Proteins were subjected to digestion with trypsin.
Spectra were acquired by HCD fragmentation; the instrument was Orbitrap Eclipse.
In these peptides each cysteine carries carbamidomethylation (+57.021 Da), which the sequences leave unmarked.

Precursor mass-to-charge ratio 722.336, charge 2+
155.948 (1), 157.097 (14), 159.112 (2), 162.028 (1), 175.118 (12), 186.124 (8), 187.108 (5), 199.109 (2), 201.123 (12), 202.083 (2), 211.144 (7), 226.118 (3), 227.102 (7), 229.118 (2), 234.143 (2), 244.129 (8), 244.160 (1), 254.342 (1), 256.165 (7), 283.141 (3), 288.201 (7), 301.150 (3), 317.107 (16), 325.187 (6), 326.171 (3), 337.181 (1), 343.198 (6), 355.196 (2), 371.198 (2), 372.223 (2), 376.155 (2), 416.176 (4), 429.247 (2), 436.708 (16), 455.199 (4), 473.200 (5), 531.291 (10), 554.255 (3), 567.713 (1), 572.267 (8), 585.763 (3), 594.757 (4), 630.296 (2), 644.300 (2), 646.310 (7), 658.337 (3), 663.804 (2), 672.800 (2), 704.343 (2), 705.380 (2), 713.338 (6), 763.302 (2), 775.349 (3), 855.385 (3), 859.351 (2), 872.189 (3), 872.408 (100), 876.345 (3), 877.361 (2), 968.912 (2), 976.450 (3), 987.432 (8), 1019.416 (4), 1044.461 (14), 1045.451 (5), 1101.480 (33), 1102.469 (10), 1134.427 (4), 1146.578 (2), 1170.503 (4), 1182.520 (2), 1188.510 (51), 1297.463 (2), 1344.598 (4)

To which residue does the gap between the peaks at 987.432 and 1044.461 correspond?
Gap of 57.029 observed, consistent with residue mass 57.021 for glycine (G).

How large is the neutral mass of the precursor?
With 1.00728 as the proton mass, (m/z − 1.00728) × 2 = 1442.657 Da.

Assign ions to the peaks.
b2+ at 157.097, int. VS-CO at 159.112, y1+ at 175.118, int. VS at 187.108, int. PE-CO at 199.109, int. SGG at 202.083, int. GVS-H2O at 226.118, int. PE at 227.102, int. GVS at 244.129, b3+ at 256.165, y2+ at 288.201, int. GVSG at 301.150, int. SGGD at 317.107, b4-H2O+ at 325.187, b4+ at 343.198, y7++ at 436.708, y4+ at 531.291, b7-H2O+ at 554.255, b7+ at 572.267, y11-H2O++ at 585.763, y11++ at 594.757, y12++ at 644.300, y5+ at 646.310, y13-H2O++ at 663.804, y13++ at 672.800, prec-H2O++ at 713.338, y6+ at 775.349, y7-NH3+ at 855.385, y7+ at 872.408, y8+ at 987.432, y9+ at 1044.461, y10+ at 1101.480, y11-H2O+ at 1170.503, y11+ at 1188.510, y13+ at 1344.598

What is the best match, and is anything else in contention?
#1 VGVSGGDPEDNEIR, almost certain, 99%

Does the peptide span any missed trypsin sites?
None present.

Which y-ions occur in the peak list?
y1, y2, y4, y5, y6, y7, y8, y9, y10, y11, y12 and y13.